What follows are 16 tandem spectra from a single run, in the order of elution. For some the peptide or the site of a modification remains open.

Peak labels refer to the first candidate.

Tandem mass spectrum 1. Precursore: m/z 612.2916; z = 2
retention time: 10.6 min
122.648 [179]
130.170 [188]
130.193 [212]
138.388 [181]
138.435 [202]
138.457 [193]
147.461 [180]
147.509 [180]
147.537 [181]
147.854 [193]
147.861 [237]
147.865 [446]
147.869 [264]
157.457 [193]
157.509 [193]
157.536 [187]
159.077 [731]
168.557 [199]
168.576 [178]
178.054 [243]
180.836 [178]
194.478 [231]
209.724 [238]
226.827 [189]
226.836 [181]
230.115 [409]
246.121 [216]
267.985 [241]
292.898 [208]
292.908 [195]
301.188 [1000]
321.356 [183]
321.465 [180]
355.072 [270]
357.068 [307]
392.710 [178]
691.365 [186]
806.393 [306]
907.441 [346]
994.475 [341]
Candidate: none found

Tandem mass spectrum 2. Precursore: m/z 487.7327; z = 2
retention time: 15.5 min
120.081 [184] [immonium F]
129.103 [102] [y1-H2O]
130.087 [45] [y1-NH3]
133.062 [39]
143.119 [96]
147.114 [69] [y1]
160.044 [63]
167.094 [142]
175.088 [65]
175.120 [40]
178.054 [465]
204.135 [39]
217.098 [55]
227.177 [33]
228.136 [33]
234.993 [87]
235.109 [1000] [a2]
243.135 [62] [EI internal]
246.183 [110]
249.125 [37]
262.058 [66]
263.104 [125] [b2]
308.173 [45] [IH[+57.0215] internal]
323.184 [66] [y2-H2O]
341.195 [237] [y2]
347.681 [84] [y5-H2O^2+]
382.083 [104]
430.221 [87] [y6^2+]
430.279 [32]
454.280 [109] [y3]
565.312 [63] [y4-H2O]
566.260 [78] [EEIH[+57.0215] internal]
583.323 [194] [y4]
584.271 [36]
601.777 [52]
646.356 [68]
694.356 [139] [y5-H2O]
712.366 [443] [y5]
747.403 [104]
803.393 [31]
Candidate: DFEEIH[+57.0215]K
P(correct): 0.75

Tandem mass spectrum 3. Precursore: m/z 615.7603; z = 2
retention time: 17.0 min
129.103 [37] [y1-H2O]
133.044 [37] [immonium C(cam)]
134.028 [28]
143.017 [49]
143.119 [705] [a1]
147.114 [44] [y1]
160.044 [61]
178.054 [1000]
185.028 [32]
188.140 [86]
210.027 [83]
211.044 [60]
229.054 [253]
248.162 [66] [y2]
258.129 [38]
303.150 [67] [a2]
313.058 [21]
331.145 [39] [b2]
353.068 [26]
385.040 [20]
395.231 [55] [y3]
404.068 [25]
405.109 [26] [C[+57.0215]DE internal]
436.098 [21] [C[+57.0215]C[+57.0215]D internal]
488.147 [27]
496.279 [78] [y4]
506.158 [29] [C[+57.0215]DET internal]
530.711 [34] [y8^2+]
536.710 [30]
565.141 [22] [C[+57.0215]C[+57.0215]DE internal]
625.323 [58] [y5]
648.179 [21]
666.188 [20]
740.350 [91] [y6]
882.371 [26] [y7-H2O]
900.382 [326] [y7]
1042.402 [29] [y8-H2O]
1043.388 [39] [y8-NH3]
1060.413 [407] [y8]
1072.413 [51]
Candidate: [+57.0215]-IC[+57.0215]C[+57.0215]DETFTK
P(correct): 0.80

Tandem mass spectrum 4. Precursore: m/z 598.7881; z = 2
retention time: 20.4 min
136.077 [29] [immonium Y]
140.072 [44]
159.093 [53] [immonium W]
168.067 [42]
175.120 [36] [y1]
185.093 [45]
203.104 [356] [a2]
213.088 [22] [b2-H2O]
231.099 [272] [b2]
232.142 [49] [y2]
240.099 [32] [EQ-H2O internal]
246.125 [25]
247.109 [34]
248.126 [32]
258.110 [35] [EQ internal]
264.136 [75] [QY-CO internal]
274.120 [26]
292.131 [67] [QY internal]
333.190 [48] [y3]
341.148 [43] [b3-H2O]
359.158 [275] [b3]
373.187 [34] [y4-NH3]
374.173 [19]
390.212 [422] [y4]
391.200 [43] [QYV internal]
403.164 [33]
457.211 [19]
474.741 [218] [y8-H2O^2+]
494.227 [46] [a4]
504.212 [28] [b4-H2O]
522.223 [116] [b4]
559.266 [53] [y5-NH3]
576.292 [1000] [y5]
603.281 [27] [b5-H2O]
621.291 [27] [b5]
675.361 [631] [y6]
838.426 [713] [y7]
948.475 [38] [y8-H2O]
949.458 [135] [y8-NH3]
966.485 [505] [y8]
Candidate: TEQYVWGTGR
P(correct): 0.99
Molecular formula: C53H77N15O17 | Error: -0.5 ppm

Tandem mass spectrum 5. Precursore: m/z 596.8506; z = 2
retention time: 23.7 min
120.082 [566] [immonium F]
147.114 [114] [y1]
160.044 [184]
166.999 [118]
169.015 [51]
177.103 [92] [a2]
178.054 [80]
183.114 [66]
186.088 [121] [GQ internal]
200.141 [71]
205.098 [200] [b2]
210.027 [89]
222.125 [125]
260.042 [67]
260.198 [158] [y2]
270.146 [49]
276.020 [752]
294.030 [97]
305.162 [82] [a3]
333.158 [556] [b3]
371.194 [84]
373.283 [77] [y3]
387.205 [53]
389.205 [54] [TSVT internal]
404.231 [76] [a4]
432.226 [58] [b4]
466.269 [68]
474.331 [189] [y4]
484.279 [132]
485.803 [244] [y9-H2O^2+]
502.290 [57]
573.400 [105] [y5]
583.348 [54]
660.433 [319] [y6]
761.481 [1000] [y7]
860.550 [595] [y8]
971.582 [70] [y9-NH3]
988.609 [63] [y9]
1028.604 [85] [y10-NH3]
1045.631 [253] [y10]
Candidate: FGQVTSVTIIK
P(correct): 0.99
Molecular formula: C55H93N13O16 | Error: +0.3 ppm

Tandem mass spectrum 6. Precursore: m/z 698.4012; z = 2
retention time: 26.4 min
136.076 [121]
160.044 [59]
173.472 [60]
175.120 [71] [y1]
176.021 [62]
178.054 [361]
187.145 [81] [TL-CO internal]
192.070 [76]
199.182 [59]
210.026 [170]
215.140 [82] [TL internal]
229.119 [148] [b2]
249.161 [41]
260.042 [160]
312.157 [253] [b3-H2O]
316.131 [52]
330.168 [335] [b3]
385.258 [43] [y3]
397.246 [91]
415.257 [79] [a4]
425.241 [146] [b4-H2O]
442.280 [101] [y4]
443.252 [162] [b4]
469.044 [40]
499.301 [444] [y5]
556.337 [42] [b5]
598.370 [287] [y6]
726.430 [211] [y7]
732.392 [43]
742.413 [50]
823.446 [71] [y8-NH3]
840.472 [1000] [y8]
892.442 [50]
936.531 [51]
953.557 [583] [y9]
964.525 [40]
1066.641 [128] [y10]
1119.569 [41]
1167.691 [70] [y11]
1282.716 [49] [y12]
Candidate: LDTLINQVGGPLR
P(correct): 0.99
Molecular formula: C61H106N18O19 | Error: -0.2 ppm

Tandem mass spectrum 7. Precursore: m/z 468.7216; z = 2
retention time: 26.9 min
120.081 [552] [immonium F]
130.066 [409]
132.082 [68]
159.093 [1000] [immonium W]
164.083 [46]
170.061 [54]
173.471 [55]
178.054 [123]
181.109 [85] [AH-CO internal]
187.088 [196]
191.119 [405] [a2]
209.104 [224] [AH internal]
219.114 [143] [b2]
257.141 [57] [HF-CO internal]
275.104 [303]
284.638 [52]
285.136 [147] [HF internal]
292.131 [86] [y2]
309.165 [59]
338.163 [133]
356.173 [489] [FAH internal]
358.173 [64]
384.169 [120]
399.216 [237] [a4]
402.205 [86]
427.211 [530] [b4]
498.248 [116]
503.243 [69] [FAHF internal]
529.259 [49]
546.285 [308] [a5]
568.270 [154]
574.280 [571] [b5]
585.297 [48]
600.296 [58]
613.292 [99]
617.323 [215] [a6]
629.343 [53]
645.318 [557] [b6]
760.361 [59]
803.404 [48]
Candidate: AFAHFAWS
P(correct): 0.85
Molecular formula: C47H57N11O10 | Error: -0.4 ppm

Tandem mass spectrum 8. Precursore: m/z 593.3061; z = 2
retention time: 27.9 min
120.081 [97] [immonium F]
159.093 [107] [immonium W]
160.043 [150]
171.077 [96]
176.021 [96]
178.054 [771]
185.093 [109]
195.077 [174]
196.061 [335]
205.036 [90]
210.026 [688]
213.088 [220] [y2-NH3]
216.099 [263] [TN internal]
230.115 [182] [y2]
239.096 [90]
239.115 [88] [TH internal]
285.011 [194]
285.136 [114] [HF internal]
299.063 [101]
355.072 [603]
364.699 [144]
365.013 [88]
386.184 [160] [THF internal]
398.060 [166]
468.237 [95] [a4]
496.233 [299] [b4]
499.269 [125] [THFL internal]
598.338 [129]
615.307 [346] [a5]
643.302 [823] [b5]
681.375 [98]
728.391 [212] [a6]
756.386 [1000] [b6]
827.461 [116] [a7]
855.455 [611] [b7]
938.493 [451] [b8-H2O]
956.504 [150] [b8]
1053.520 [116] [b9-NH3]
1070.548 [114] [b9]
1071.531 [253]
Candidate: AWTHFLVTNP
P(correct): 0.99
Molecular formula: C57H80N14O14 | Error: -0.2 ppm

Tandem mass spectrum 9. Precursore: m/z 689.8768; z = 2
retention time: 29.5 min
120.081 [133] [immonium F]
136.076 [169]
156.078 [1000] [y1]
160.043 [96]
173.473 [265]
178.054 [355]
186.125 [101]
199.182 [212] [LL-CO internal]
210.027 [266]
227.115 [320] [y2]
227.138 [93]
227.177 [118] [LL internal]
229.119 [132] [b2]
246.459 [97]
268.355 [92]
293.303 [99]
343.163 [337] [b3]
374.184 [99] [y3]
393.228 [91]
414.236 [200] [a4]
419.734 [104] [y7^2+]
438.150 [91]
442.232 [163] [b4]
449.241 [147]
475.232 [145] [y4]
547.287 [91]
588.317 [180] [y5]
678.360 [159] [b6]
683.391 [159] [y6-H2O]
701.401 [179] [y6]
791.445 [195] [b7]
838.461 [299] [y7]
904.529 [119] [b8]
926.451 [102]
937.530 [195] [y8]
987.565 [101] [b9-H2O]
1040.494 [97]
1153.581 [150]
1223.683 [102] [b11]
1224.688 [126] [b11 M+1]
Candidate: LDNVVHLLTFAH
P(correct): 0.99
Molecular formula: C64H99N17O17 | Error: -1.0 ppm

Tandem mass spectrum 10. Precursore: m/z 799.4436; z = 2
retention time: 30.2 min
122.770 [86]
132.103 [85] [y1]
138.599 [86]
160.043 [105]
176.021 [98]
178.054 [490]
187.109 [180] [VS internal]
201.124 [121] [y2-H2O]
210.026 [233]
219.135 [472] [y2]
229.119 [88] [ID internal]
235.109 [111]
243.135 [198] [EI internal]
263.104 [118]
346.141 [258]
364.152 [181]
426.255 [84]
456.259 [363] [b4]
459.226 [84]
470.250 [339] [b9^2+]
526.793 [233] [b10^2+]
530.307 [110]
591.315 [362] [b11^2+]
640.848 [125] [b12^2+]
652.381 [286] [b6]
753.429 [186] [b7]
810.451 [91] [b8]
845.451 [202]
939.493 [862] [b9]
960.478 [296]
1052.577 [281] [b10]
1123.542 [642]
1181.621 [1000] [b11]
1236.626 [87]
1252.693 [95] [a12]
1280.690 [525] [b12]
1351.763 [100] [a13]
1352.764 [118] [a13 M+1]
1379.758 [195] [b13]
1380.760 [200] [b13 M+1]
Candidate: ARIDPVTGEIEVVSL
P(correct): 0.99
Molecular formula: C70H120N18O24 | Error: +0.2 ppm

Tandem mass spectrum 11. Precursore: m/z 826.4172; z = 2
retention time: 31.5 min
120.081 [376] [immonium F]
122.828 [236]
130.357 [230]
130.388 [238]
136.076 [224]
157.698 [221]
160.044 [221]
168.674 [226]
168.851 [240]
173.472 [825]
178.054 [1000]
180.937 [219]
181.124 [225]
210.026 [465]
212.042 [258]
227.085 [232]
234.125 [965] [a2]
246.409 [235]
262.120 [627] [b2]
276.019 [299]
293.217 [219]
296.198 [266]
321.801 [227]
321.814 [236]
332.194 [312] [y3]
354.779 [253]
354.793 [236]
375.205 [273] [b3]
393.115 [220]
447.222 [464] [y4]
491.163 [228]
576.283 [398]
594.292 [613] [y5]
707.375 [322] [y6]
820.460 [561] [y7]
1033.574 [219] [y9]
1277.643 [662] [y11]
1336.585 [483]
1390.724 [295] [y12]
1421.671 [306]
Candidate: NFIDENVLLFN[+0.9840]GQK
P(correct): 0.99
Molecular formula: C75H114N18O24 | Error: -3.3 ppm

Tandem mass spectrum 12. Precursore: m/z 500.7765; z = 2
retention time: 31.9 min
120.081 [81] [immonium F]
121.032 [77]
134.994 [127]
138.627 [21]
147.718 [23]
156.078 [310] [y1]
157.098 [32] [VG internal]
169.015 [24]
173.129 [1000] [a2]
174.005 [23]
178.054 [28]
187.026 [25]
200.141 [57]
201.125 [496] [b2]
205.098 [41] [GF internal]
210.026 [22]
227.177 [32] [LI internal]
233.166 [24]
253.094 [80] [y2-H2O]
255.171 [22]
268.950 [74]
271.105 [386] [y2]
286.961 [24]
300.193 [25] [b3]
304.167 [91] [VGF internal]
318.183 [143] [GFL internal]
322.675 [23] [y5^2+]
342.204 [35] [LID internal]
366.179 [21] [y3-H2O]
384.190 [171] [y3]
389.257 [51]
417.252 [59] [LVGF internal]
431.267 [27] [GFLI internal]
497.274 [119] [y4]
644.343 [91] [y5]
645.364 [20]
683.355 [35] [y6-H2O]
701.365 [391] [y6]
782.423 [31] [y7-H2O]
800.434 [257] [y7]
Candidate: SLVGFLIDH
P(correct): 0.99
Molecular formula: C47H73N11O13 | Error: -0.5 ppm

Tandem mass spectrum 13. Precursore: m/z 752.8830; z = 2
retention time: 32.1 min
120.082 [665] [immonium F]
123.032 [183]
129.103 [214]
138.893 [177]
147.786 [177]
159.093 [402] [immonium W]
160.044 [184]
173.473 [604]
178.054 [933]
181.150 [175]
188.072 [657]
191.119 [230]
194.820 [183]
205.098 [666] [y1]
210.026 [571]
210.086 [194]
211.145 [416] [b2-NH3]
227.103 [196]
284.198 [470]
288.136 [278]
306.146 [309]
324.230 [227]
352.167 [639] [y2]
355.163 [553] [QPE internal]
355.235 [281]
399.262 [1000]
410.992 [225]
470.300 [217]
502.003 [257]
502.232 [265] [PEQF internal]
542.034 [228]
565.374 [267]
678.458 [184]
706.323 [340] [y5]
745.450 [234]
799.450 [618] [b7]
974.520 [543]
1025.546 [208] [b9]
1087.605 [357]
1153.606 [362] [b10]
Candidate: KVGISWQPEQFW
P(correct): 0.90
Molecular formula: C73H101N17O18 | Error: +0.3 ppm

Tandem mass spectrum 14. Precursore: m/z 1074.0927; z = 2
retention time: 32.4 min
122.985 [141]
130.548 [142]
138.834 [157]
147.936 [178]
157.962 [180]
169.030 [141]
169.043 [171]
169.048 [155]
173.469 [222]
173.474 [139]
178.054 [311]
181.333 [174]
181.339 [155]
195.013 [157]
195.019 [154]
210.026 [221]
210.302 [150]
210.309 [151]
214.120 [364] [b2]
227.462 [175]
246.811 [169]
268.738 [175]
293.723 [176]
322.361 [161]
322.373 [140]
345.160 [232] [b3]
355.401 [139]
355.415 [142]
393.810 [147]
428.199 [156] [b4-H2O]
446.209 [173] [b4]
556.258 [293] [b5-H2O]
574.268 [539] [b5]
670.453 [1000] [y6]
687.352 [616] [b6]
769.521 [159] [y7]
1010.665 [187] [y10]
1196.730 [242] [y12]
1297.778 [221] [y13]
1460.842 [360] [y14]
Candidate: [+57.0215]-VGMTQIYTGEGALVPVTLIK
P(correct): 0.75

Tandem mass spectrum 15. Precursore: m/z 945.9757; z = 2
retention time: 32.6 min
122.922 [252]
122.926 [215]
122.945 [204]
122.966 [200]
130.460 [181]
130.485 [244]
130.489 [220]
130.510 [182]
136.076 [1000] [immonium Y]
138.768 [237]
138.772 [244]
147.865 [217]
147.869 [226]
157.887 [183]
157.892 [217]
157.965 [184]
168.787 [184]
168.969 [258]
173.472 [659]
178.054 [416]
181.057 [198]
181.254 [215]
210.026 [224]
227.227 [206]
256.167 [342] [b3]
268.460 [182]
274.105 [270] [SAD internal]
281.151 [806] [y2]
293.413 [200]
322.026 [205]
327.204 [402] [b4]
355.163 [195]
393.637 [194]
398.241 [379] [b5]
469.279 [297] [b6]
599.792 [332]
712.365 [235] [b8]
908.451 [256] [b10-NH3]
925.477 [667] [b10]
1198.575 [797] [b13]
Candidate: AALAAANENVSADVEALYV
P(correct): 0.90
Molecular formula: C82H131N21O30 | Error: -0.1 ppm

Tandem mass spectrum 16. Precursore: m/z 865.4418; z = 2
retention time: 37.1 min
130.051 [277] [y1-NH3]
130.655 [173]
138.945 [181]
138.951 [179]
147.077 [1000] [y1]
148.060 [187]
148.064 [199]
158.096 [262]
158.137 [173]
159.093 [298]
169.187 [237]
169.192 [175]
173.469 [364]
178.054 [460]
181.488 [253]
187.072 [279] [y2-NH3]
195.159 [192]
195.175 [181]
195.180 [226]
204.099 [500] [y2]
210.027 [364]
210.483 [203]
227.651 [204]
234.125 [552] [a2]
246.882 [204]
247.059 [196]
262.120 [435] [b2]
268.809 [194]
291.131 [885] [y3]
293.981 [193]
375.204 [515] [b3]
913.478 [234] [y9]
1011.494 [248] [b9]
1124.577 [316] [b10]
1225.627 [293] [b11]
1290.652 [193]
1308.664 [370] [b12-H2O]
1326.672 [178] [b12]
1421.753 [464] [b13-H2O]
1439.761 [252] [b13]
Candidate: NFLEEAIGHLTTISGQ
P(correct): 0.99
Molecular formula: C76H120N20O26 | Error: +0.5 ppm

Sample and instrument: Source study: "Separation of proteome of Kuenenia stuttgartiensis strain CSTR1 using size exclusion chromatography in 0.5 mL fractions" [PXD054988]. Sample origin: Candidatus Kuenenia stuttgartensis. Proteolysis was carried out with trypsin. Setup: Orbitrap Fusion, HCD.